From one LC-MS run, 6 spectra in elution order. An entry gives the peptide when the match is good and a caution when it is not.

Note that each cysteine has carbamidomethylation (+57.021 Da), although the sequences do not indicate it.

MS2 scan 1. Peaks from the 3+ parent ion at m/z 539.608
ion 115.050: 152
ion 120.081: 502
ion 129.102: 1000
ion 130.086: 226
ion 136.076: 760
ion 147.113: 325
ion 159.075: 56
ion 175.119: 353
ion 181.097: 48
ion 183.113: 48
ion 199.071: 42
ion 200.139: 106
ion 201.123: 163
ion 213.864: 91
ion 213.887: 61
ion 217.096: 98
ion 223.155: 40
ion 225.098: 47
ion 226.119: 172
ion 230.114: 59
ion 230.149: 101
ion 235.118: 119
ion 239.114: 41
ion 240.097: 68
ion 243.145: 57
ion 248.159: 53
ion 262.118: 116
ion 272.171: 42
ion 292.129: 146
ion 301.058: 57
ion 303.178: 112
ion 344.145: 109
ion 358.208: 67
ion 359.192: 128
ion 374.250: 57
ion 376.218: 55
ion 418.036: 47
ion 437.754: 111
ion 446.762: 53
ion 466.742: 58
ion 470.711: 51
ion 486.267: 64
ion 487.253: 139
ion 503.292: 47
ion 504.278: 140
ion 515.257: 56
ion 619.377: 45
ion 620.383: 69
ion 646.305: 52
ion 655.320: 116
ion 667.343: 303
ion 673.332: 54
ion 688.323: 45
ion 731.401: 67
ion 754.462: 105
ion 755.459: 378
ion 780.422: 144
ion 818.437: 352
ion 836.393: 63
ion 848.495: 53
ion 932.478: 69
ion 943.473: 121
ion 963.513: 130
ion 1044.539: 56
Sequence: GGGSANKTYLYQQTK at M+1 (0.99)
Calculated mass: 1614.8002 Da
What each peak is:
ion 115.050: 152 [b2]
ion 120.081: 502 [?]
ion 129.102: 1000 [y1-H2O]
ion 130.086: 226 [y1-NH3]
ion 136.076: 760 [Imm-Y]
ion 147.113: 325 [y1]
ion 159.075: 56 [?]
ion 175.119: 353 [?]
ion 181.097: 48 [?]
ion 183.113: 48 [?]
ion 199.071: 42 [?]
ion 200.139: 106 [?]
ion 201.123: 163 [?]
ion 213.864: 91 [?]
ion 213.887: 61 [?]
ion 217.096: 98 [?]
ion 223.155: 40 [?]
ion 225.098: 47 [?]
ion 226.119: 172 [?]
ion 230.114: 59 [?]
ion 230.149: 101 [y2-H2O]
ion 235.118: 119 [?]
ion 239.114: 41 [?]
ion 240.097: 68 [?]
ion 243.145: 57 [?]
ion 248.159: 53 [y2]
ion 262.118: 116 [?]
ion 272.171: 42 [?]
ion 292.129: 146 [?]
ion 301.058: 57 [?]
ion 303.178: 112 [?]
ion 344.145: 109 [?]
ion 358.208: 67 [y3-H2O]
ion 359.192: 128 [y3-NH3]
ion 374.250: 57 [?]
ion 376.218: 55 [y3]
ion 418.036: 47 [?]
ion 437.754: 111 [?]
ion 446.762: 53 [?]
ion 466.742: 58 [?]
ion 470.711: 51 [?]
ion 486.267: 64 [y4-H2O]
ion 487.253: 139 [y4-NH3]
ion 503.292: 47 [?]
ion 504.278: 140 [y4]
ion 515.257: 56 [?]
ion 619.377: 45 [?]
ion 620.383: 69 [?]
ion 646.305: 52 [?]
ion 655.320: 116 [b8-H2O]
ion 667.343: 303 [y5]
ion 673.332: 54 [b8]
ion 688.323: 45 [?]
ion 731.401: 67 [?]
ion 754.462: 105 [?]
ion 755.459: 378 [?]
ion 780.422: 144 [y6]
ion 818.437: 352 [?]
ion 836.393: 63 [b9]
ion 848.495: 53 [?]
ion 932.478: 69 [?]
ion 943.473: 121 [?]
ion 963.513: 130 [?]
ion 1044.539: 56 [y8]

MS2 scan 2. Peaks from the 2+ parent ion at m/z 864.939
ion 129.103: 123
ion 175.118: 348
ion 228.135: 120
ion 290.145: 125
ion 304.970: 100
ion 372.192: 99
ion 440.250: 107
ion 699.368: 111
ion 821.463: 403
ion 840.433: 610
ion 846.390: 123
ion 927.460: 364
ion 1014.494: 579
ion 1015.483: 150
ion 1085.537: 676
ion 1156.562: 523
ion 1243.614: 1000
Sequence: LNTGVSAASSPTTQHTR at M+1 (0.99)
Calculated mass: 1726.8598 Da
What each peak is:
ion 129.103: 123 [?]
ion 175.118: 348 [y1]
ion 228.135: 120 [b2]
ion 290.145: 125 [?]
ion 304.970: 100 [?]
ion 372.192: 99 [?]
ion 440.250: 107 [?]
ion 699.368: 111 [?]
ion 821.463: 403 [?]
ion 840.433: 610 [y7]
ion 846.390: 123 [?]
ion 927.460: 364 [y8]
ion 1014.494: 579 [y9]
ion 1015.483: 150 [?]
ion 1085.537: 676 [y10]
ion 1156.562: 523 [y11]
ion 1243.614: 1000 [y12]

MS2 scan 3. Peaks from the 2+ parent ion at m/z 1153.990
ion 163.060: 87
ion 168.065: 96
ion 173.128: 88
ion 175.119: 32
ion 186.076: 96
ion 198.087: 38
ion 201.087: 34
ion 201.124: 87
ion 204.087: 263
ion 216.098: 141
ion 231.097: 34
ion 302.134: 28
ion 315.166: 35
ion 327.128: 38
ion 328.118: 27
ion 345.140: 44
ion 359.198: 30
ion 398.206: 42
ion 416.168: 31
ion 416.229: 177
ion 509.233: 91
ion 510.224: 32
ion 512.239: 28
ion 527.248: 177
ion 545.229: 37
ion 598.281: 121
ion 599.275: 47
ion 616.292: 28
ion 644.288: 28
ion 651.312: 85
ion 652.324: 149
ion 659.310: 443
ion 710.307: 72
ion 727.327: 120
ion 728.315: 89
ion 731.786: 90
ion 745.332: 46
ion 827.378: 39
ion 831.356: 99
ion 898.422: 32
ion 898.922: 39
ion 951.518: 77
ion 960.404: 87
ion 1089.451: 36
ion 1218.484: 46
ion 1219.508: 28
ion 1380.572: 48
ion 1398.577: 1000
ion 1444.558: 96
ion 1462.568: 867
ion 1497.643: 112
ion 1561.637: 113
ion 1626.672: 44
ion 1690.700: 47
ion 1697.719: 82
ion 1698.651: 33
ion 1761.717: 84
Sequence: SINTEAEVPM(+15.99)EEEGDGGEGPSR at M+1 (0.98)
Calculated mass: 2304.9652 Da; Protein: TROVE domain-containing protein (DPMN_100593, A0A9D4LG75); Species: Dreissena polymorpha
What each peak is:
ion 163.060: 87 [?]
ion 168.065: 96 [?]
ion 173.128: 88 [a2]
ion 175.119: 32 [y1]
ion 186.076: 96 [?]
ion 198.087: 38 [int NT-H2O]
ion 201.087: 34 [int EA]
ion 201.124: 87 [b2]
ion 204.087: 263 [?]
ion 216.098: 141 [int NT]
ion 231.097: 34 [int TE]
ion 302.134: 28 [int TEA]
ion 315.166: 35 [b3]
ion 327.128: 38 [int NTE-H2O]
ion 328.118: 27 [?]
ion 345.140: 44 [int NTE]
ion 359.198: 30 [y3]
ion 398.206: 42 [b4-H2O]
ion 416.168: 31 [?]
ion 416.229: 177 [y4]
ion 509.233: 91 [?]
ion 510.224: 32 [?]
ion 512.239: 28 [?]
ion 527.248: 177 [b5-H2O]
ion 545.229: 37 [y11++]
ion 598.281: 121 [b6-H2O]
ion 599.275: 47 [b6-NH3]
ion 616.292: 28 [b6]
ion 644.288: 28 [?]
ion 651.312: 85 [?]
ion 652.324: 149 [?]
ion 659.310: 443 [y7]
ion 710.307: 72 [?]
ion 727.327: 120 [b7-H2O]
ion 728.315: 89 [b7-NH3]
ion 731.786: 90 [y14++]
ion 745.332: 46 [b7]
ion 827.378: 39 [b8-NH3]
ion 831.356: 99 [y9]
ion 898.422: 32 [?]
ion 898.922: 39 [?]
ion 951.518: 77 [?]
ion 960.404: 87 [y10]
ion 1089.451: 36 [y11]
ion 1218.484: 46 [y12]
ion 1219.508: 28 [?]
ion 1380.572: 48 [?]
ion 1398.577: 1000 [y14-CH4SO]
ion 1444.558: 96 [y14-H2O]
ion 1462.568: 867 [y14]
ion 1497.643: 112 [y15-CH4SO]
ion 1561.637: 113 [y15]
ion 1626.672: 44 [?]
ion 1690.700: 47 [y16]
ion 1697.719: 82 [y17-CH4SO]
ion 1698.651: 33 [?]
ion 1761.717: 84 [b17]

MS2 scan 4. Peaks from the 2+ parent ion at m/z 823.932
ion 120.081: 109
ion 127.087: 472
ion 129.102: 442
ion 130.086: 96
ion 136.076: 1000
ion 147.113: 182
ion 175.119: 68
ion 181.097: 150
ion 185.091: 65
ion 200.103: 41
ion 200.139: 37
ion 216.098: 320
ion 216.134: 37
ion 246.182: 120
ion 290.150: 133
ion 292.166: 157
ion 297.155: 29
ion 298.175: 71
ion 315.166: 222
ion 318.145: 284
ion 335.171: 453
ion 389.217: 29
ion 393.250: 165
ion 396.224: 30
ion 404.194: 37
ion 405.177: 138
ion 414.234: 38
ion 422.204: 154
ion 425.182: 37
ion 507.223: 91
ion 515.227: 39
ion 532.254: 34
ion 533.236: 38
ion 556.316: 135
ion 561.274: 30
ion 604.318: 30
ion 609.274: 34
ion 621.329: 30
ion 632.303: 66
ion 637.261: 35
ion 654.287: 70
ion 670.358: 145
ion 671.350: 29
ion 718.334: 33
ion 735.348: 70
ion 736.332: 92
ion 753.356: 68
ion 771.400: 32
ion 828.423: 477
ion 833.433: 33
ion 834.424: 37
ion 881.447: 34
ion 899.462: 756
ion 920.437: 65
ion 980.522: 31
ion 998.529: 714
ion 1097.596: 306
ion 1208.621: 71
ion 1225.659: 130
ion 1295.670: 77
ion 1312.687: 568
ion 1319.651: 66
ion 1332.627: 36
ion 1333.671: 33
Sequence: YK(+43.01)SQVVAGTNYFVK (0.90)
Calculated mass: 1645.8464 Da
What each peak is:
ion 120.081: 109 [Imm-F]
ion 127.087: 472 [?]
ion 129.102: 442 [y1-H2O]
ion 130.086: 96 [y1-NH3]
ion 136.076: 1000 [Imm-Y]
ion 147.113: 182 [y1]
ion 175.119: 68 [?]
ion 181.097: 150 [?]
ion 185.091: 65 [?]
ion 200.103: 41 [?]
ion 200.139: 37 [?]
ion 216.098: 320 [int SQ]
ion 216.134: 37 [?]
ion 246.182: 120 [y2]
ion 290.150: 133 [?]
ion 292.166: 157 [?]
ion 297.155: 29 [int SQV-H2O]
ion 298.175: 71 [?]
ion 315.166: 222 [int SQV]
ion 318.145: 284 [b2-NH3]
ion 335.171: 453 [b2]
ion 389.217: 29 [?]
ion 393.250: 165 [y3]
ion 396.224: 30 [?]
ion 404.194: 37 [b3-H2O]
ion 405.177: 138 [b3-NH3]
ion 414.234: 38 [int SQVV]
ion 422.204: 154 [b3]
ion 425.182: 37 [int NYF]
ion 507.223: 91 [?]
ion 515.227: 39 [?]
ion 532.254: 34 [b4-H2O]
ion 533.236: 38 [b4-NH3]
ion 556.316: 135 [y4]
ion 561.274: 30 [?]
ion 604.318: 30 [?]
ion 609.274: 34 [?]
ion 621.329: 30 [?]
ion 632.303: 66 [b5-NH3]
ion 637.261: 35 [?]
ion 654.287: 70 [?]
ion 670.358: 145 [y5]
ion 671.350: 29 [?]
ion 718.334: 33 [?]
ion 735.348: 70 [?]
ion 736.332: 92 [?]
ion 753.356: 68 [?]
ion 771.400: 32 [y6]
ion 828.423: 477 [y7]
ion 833.433: 33 [?]
ion 834.424: 37 [?]
ion 881.447: 34 [y8-H2O]
ion 899.462: 756 [y8]
ion 920.437: 65 [?]
ion 980.522: 31 [y9-H2O]
ion 998.529: 714 [y9]
ion 1097.596: 306 [y10]
ion 1208.621: 71 [y11-NH3]
ion 1225.659: 130 [y11]
ion 1295.670: 77 [y12-NH3]
ion 1312.687: 568 [y12]
ion 1319.651: 66 [?]
ion 1332.627: 36 [?]
ion 1333.671: 33 [?]

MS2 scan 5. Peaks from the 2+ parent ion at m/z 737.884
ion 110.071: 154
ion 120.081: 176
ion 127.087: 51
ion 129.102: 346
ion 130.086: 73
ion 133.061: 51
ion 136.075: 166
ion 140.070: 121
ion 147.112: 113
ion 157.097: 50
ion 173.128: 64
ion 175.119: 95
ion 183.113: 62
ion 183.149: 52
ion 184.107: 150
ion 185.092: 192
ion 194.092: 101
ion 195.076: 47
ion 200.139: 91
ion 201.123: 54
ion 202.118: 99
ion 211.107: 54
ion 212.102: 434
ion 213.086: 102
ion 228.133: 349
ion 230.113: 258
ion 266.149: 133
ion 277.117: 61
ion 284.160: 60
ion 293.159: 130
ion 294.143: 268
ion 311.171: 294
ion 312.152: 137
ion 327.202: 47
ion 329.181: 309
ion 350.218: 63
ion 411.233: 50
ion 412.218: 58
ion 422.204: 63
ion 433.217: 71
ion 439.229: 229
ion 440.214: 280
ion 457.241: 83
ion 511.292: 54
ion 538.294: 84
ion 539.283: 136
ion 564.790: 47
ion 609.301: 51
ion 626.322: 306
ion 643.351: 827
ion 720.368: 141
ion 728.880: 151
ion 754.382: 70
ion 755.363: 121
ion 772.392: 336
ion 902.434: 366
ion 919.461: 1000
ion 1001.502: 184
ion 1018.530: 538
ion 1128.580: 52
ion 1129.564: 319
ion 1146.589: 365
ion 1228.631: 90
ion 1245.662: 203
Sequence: QTVQVFEPLRGSN (0.75)
What each peak is:
ion 110.071: 154 [?]
ion 120.081: 176 [Imm-F]
ion 127.087: 51 [?]
ion 129.102: 346 [?]
ion 130.086: 73 [?]
ion 133.061: 51 [y1]
ion 136.075: 166 [?]
ion 140.070: 121 [?]
ion 147.112: 113 [?]
ion 157.097: 50 [?]
ion 173.128: 64 [int TV-CO]
ion 175.119: 95 [?]
ion 183.113: 62 [int TV-H2O]
ion 183.149: 52 [?]
ion 184.107: 150 [?]
ion 185.092: 192 [?]
ion 194.092: 101 [?]
ion 195.076: 47 [?]
ion 200.139: 91 [int VQ-CO]
ion 201.123: 54 [int TV]
ion 202.118: 99 [a2]
ion 211.107: 54 [?]
ion 212.102: 434 [b2-H2O]
ion 213.086: 102 [b2-NH3]
ion 228.133: 349 [int VQ]
ion 230.113: 258 [b2]
ion 266.149: 133 [?]
ion 277.117: 61 [y3]
ion 284.160: 60 [?]
ion 293.159: 130 [?]
ion 294.143: 268 [?]
ion 311.171: 294 [b3-H2O]
ion 312.152: 137 [b3-NH3]
ion 327.202: 47 [int VQV]
ion 329.181: 309 [b3]
ion 350.218: 63 [?]
ion 411.233: 50 [?]
ion 412.218: 58 [?]
ion 422.204: 63 [?]
ion 433.217: 71 [y4]
ion 439.229: 229 [b4-H2O]
ion 440.214: 280 [b4-NH3]
ion 457.241: 83 [b4]
ion 511.292: 54 [?]
ion 538.294: 84 [b5-H2O]
ion 539.283: 136 [b5-NH3]
ion 564.790: 47 [y10-H2O++]
ion 609.301: 51 [?]
ion 626.322: 306 [y6-NH3]
ion 643.351: 827 [y6]
ion 720.368: 141 [?]
ion 728.880: 151 [precursor-H2O++]
ion 754.382: 70 [y7-H2O]
ion 755.363: 121 [y7-NH3]
ion 772.392: 336 [y7]
ion 902.434: 366 [y8-NH3]
ion 919.461: 1000 [y8]
ion 1001.502: 184 [y9-NH3]
ion 1018.530: 538 [y9]
ion 1128.580: 52 [y10-H2O]
ion 1129.564: 319 [y10-NH3]
ion 1146.589: 365 [y10]
ion 1228.631: 90 [y11-NH3]
ion 1245.662: 203 [y11]

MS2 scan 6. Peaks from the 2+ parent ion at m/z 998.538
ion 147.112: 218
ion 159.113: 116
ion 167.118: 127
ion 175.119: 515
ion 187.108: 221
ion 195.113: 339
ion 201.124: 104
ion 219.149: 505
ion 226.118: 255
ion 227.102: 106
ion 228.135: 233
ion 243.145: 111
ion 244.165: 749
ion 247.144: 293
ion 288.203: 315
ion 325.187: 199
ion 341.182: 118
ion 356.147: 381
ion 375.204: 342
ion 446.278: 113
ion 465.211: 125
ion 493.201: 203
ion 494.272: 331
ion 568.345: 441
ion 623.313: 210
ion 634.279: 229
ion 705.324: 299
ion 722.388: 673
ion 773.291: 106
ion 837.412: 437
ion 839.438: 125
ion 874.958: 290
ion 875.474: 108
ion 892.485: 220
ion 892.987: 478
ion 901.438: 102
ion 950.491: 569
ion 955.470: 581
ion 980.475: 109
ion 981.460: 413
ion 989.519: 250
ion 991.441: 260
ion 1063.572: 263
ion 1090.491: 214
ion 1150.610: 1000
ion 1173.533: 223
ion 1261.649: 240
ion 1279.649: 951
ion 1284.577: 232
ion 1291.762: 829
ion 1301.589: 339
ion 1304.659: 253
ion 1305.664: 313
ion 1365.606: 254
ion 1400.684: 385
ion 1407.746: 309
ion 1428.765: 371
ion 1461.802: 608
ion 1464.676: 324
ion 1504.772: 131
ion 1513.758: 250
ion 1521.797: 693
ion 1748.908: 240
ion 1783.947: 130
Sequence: FVAGVNKESIIDVEGYVR at M+1 (0.99)
Calculated mass: 1994.0473 Da; Protein: Aspartate--tRNA ligase, cytoplasmic (DPMN_074193, A0A9D3YEV3); Species: Dreissena polymorpha
What each peak is:
ion 147.112: 218 [?]
ion 159.113: 116 [?]
ion 167.118: 127 [?]
ion 175.119: 515 [y1]
ion 187.108: 221 [?]
ion 195.113: 339 [?]
ion 201.124: 104 [int SI]
ion 219.149: 505 [a2]
ion 226.118: 255 [?]
ion 227.102: 106 [?]
ion 228.135: 233 [int VAG]
ion 243.145: 111 [int NK]
ion 244.165: 749 [?]
ion 247.144: 293 [b2]
ion 288.203: 315 [?]
ion 325.187: 199 [?]
ion 341.182: 118 [?]
ion 356.147: 381 [?]
ion 375.204: 342 [b4]
ion 446.278: 113 [?]
ion 465.211: 125 [?]
ion 493.201: 203 [?]
ion 494.272: 331 [y4]
ion 568.345: 441 [?]
ion 623.313: 210 [y5]
ion 634.279: 229 [?]
ion 705.324: 299 [?]
ion 722.388: 673 [y6]
ion 773.291: 106 [?]
ion 837.412: 437 [y7]
ion 839.438: 125 [y15++]
ion 874.958: 290 [y16++]
ion 875.474: 108 [?]
ion 892.485: 220 [?]
ion 892.987: 478 [?]
ion 901.438: 102 [?]
ion 950.491: 569 [y8]
ion 955.470: 581 [?]
ion 980.475: 109 [?]
ion 981.460: 413 [?]
ion 989.519: 250 [precursor-NH3++]
ion 991.441: 260 [?]
ion 1063.572: 263 [y9]
ion 1090.491: 214 [?]
ion 1150.610: 1000 [y10]
ion 1173.533: 223 [?]
ion 1261.649: 240 [y11-H2O]
ion 1279.649: 951 [y11]
ion 1284.577: 232 [?]
ion 1291.762: 829 [?]
ion 1301.589: 339 [?]
ion 1304.659: 253 [?]
ion 1305.664: 313 [?]
ion 1365.606: 254 [?]
ion 1400.684: 385 [?]
ion 1407.746: 309 [y12]
ion 1428.765: 371 [?]
ion 1461.802: 608 [?]
ion 1464.676: 324 [?]
ion 1504.772: 131 [y13-NH3]
ion 1513.758: 250 [?]
ion 1521.797: 693 [y13]
ion 1748.908: 240 [y16]
ion 1783.947: 130 [?]

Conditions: The biological material was derived from Dreissena polymorpha. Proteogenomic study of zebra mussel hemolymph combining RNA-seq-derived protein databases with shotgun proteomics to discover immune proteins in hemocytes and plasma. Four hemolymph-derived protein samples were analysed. The proteins underwent trypsin digestion. Which instrument? Q Exactive.